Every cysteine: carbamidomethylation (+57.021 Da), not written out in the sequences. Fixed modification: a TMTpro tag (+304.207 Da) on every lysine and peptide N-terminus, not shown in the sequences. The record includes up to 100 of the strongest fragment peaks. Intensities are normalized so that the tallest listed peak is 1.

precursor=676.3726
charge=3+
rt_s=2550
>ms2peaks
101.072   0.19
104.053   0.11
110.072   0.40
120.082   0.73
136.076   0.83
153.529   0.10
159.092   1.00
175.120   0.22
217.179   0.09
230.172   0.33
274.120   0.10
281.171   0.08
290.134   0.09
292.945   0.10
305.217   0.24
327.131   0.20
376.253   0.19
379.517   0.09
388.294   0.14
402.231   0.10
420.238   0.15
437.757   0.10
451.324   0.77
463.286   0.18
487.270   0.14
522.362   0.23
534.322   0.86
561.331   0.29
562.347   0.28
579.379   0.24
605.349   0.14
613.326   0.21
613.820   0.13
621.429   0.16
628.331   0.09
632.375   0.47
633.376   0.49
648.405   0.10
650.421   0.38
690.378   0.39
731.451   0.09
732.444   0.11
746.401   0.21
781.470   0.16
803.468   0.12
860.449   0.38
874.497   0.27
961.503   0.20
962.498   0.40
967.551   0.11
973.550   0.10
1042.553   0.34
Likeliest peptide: GTAPDNLSWMAQK, high
Calculated mass: 2026.0803 Da | Precursor mass error: +7.7 ppm | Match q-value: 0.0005 | Source protein: Pleckstrin homology domain-containing family M member 3 (Plekhm3, Q8BM47) | Position in protein: 100-112 | Taxon: Mus musculus | Neutral mass: 2026.096 Da | Stretches of unproven order: G1-T2, P4-D5
Peak labels: 451.324 (y1); 579.379 (y2); 650.421 (y3); 781.470 (y4); 967.551 (y5); 463.286 (b2); 534.322 (b3); 746.401 (b5); 860.449 (b6); 973.550 (b7); 562.347 (y2-NH3); 1042.553 (b8-H2O); 327.131 (int. PDN); 101.072 (imm. Q); 104.053 (imm. M); 159.092 (imm. W); 305.217 (cleaved tag)
Apparently also in the isolation window: AQADLAYQLQVAK (3+, m/z 676.40): 522.362 (y2); 621.429 (y3); 690.378 (b4); 803.468 (b5); 874.497 (b6)

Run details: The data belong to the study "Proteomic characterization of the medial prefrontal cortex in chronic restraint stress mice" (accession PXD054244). The biological source of the sample is Mus musculus. Sample details: material: medial prefrontal cortex. Enzyme: trypsin. The spectra were recorded on Orbitrap Fusion Lumos.